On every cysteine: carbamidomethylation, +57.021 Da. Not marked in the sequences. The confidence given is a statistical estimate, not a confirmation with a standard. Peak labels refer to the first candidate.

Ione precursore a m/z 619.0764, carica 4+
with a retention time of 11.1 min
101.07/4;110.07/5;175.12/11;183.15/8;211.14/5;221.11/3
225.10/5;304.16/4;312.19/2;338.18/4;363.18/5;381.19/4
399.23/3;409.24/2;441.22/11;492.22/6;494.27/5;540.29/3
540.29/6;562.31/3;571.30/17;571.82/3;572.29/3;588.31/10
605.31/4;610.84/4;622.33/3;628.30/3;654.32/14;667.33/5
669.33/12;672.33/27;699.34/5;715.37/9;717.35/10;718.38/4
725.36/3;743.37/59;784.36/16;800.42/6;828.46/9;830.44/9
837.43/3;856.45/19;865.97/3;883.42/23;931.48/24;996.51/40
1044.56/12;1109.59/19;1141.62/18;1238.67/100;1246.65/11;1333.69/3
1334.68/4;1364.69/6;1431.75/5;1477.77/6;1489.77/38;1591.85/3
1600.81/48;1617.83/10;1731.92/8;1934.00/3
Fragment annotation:
175.12: y1 +R
304.16: y2 +E
441.22: y3 +H
221.11: y3 2+
540.29: y4 +V
669.33: y5 +E
784.36: y6 +D
883.42: y7 +V
996.51: y8 +I
1109.59: y9 +I
1246.65: y10 +H
1333.69: y11 +S
1489.77: y13 +GV
1617.83: y14 +Q
865.97: y15 2+ +L
399.23: b3 +RLE
672.33: b6 +GDT
743.37: b7 +A
856.45: b8 +L
1364.69: b13
1477.77: b14 +I
1934.00: b18
1600.81: y14-NH3
800.42: y14-H2O 2+
654.32: b6-H2O
725.36: b7-H2O
363.18: b7-H2O 2+
715.37: a7
828.46: a8
225.10: internal SH
338.18: internal SHI
381.19: internal GVSH
101.07: imm Q
110.07: imm H
1334.68: y11 13C
Peptide call: RLEGDTALQGVSHIIVDEVHER (high)
Molecular formula: C105H173N33O36; Calculated mass: 2472.2721 Da; Error: +1.8 ppm; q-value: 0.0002

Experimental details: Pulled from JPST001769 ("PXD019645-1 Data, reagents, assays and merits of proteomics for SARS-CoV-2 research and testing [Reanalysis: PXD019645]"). Proteolysis: trypsin. MS used: Orbitrap Fusion Lumos.